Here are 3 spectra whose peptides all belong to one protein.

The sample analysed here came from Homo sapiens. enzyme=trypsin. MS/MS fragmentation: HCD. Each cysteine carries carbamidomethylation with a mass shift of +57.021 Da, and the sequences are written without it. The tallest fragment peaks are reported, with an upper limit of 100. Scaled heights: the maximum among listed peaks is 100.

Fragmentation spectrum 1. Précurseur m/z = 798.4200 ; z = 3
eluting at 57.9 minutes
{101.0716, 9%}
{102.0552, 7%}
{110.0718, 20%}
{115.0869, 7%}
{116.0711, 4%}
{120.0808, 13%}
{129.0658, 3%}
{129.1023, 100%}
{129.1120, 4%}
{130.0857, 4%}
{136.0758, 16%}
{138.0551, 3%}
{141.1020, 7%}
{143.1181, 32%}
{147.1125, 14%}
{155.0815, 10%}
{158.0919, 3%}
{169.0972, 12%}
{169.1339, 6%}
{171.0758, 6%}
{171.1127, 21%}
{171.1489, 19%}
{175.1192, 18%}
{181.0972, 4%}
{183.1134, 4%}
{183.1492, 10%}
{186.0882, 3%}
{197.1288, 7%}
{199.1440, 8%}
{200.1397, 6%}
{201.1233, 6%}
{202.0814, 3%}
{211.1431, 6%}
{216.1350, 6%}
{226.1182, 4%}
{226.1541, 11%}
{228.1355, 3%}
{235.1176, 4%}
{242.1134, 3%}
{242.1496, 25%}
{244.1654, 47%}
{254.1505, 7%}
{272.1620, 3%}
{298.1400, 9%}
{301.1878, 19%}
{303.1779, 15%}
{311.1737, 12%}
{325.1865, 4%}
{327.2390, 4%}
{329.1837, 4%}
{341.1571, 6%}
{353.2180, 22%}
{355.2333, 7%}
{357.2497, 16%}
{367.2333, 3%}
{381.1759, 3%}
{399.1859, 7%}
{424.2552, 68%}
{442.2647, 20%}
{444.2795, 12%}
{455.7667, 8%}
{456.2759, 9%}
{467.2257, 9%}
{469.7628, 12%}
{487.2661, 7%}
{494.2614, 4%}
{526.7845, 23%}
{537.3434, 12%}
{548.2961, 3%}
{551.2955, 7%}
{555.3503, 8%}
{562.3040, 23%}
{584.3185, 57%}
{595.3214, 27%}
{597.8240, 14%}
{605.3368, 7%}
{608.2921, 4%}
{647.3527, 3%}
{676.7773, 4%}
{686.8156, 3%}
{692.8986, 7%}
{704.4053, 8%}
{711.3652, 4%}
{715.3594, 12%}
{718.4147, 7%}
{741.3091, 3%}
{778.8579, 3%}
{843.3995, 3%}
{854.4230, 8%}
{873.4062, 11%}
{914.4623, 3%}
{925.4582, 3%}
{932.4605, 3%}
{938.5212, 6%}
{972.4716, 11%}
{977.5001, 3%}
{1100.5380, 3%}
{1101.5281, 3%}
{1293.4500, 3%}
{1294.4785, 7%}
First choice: VVSYRVPHNAAVQVYDYREK (prob. 99%)
Fragment ions:
m/z 101.07: immonium Q
m/z 102.06: immonium E
m/z 110.07: immonium H
m/z 129.10: y(1)-H2O
m/z 129.11: immonium R
m/z 130.09: y(1)-NH3
m/z 136.08: immonium Y
m/z 147.11: y(1)
m/z 171.15: a(2)
m/z 199.14: b(2)
m/z 242.15: internal AAV
m/z 303.18: b(5)++
m/z 469.76: b(8)++
m/z 526.78: b(9)++
m/z 562.30: b(10)++
m/z 595.32: y(4)
m/z 597.82: b(11)++
m/z 605.34: b(5)
m/z 647.35: b(12)++
m/z 704.41: b(6)
m/z 873.41: y(6)
m/z 938.52: b(8)
m/z 972.47: y(7)
m/z 1100.54: y(8)

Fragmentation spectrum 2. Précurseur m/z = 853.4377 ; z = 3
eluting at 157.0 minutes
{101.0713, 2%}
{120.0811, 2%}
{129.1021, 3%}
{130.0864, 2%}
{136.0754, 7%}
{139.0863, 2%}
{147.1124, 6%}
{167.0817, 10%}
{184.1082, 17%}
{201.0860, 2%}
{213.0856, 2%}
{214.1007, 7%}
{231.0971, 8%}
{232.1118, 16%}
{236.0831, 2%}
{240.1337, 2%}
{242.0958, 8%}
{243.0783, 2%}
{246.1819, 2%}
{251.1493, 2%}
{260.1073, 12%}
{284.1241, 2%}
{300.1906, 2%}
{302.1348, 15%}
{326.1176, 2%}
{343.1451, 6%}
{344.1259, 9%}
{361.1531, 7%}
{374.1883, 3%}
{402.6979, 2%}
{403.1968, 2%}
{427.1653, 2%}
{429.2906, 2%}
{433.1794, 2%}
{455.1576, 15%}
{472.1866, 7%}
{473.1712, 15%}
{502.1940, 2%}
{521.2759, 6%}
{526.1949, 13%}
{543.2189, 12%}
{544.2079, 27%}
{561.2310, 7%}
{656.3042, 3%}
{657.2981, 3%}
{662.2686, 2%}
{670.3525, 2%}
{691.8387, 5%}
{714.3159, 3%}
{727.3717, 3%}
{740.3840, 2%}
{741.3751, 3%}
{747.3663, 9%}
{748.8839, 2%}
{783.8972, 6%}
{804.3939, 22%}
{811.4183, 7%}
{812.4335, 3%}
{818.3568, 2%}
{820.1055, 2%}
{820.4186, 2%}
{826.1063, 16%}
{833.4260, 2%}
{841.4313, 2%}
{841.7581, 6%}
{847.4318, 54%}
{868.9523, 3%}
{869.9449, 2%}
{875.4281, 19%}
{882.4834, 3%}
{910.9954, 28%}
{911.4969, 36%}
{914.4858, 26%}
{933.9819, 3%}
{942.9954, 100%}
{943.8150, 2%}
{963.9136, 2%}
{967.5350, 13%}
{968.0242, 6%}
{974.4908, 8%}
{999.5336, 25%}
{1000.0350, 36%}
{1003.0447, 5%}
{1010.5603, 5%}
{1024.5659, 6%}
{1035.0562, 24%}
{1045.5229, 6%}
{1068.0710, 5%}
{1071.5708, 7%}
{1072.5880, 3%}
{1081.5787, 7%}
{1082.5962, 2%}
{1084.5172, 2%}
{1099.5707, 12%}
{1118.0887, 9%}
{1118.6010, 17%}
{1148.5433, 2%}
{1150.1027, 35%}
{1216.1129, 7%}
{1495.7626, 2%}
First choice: QMTEAIGPSTIRDLAVAGPEM[Oxidation]QVK (prob. 99%)
Fragment ions:
m/z 101.07: a(1)
m/z 129.10: y(1)-H2O
m/z 130.09: y(1)-NH3
m/z 147.11: y(1)
m/z 201.09: internal EA
m/z 213.09: internal TE-H2O
m/z 231.10: internal TE
m/z 232.11: a(2)
m/z 242.10: b(2)-H2O
m/z 243.08: b(2)-NH3
m/z 246.18: y(2)
m/z 260.11: b(2)
m/z 284.12: internal GPE
m/z 302.13: internal TEA
m/z 343.15: b(3)-H2O
m/z 344.13: b(3)-NH3
m/z 361.15: b(3)
m/z 374.19: y(6)++
m/z 402.70: y(7)++
m/z 472.19: b(4)-H2O
m/z 473.17: b(4)-NH3
m/z 502.19: internal PEM[Oxidation]Q
m/z 521.28: y(4)
m/z 543.22: b(5)-H2O
m/z 544.21: b(5)-NH3
m/z 561.23: b(5)
m/z 656.30: b(6)-H2O
m/z 657.30: b(6)-NH3
m/z 670.35: internal PSTIRD
m/z 691.84: b(13)-H2O++
m/z 714.32: b(7)-NH3
m/z 747.37: y(6)
m/z 748.88: b(14)-NH3++
m/z 783.90: b(15)-H2O++
m/z 804.39: y(7)
m/z 833.43: b(16)-H2O++
m/z 847.43: precursor-H2O+++
m/z 868.95: b(17)-H2O++
m/z 875.43: y(8)
m/z 882.48: y(17)-CH4SO++
m/z 911.00: y(18)-CH4SO++
m/z 911.50: y(18)-CH4SO++ iso1
m/z 914.49: y(17)++
m/z 933.98: y(18)-H2O++
m/z 943.00: y(18)++
m/z 967.54: y(19)-CH4SO++
m/z 974.49: y(9)
m/z 999.53: y(19)++
m/z 1000.04: y(19)++ iso1
m/z 1035.06: y(20)++
m/z 1045.52: y(10)
m/z 1084.52: b(21)-NH3++
m/z 1099.57: y(21)++
m/z 1148.54: b(22)-NH3++
m/z 1150.10: y(22)++
m/z 1495.76: b(14)-H2O

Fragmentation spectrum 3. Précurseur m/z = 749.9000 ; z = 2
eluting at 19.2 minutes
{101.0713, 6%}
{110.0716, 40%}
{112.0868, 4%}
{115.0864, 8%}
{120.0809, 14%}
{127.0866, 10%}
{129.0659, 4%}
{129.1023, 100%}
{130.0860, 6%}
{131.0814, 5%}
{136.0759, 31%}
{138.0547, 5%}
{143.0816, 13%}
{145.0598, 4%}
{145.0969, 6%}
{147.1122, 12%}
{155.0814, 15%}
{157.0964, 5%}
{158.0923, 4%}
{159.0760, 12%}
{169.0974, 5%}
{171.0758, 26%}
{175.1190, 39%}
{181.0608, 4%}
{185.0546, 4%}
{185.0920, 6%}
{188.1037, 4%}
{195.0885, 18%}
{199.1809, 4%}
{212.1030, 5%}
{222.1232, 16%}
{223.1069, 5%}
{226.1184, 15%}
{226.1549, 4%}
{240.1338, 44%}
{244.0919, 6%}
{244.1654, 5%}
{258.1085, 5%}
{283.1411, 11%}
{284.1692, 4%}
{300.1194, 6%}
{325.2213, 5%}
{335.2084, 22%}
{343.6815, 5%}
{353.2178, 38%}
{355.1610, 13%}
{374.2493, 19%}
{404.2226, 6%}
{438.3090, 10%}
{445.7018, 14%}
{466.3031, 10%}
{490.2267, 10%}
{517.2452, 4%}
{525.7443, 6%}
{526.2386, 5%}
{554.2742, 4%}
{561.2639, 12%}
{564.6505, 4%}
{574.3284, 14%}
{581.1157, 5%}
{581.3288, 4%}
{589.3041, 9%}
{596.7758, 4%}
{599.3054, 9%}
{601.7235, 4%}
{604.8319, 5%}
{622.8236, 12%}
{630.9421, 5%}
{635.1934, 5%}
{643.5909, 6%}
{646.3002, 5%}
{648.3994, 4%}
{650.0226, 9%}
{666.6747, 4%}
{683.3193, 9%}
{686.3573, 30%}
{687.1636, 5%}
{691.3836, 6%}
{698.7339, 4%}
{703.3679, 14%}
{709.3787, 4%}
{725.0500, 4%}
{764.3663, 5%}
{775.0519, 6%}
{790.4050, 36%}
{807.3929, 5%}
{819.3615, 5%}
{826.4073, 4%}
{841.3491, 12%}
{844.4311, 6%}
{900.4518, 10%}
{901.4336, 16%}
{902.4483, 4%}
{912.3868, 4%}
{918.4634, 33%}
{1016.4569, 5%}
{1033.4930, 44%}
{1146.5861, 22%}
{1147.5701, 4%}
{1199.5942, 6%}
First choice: [Gln->pyro-Glu]-QKILDQSEAEKAR (prob. 99%)
Fragment ions:
m/z 101.07: immonium Q
m/z 112.09: immonium R-NH3
m/z 158.09: y(1)-NH3
m/z 175.12: y(1)
m/z 222.12: b(2)-H2O
m/z 223.11: b(2)-NH3
m/z 240.13: b(2)
m/z 244.09: internal DQ
m/z 325.22: a(3)
m/z 335.21: b(3)-H2O
m/z 343.68: y(6)-NH3++
m/z 353.22: b(3)
m/z 374.25: y(3)
m/z 438.31: a(4)
m/z 466.30: b(4)
m/z 517.25: y(9)++
m/z 554.27: b(10)-H2O++
m/z 574.33: y(5)
m/z 581.33: b(5)
m/z 686.36: y(6)-NH3
m/z 691.38: b(6)-H2O
m/z 703.37: y(6)
m/z 709.38: b(6)
m/z 790.41: y(7)
m/z 900.45: y(8)-H2O
m/z 901.43: y(8)-NH3
m/z 918.46: y(8)
m/z 1016.46: y(9)-NH3
m/z 1033.49: y(9)
m/z 1146.59: y(10)

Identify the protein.
Major vault protein (MVP, Q14764).

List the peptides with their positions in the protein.
VVSYRVPHNAAVQVYDYREK (457-476), QKILDQSEAEKAR (691-703), QMTEAIGPSTIRDLAVAGPEMQVK (797-820).

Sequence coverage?
The peptides include 57 of the 893 residues of the protein (6%).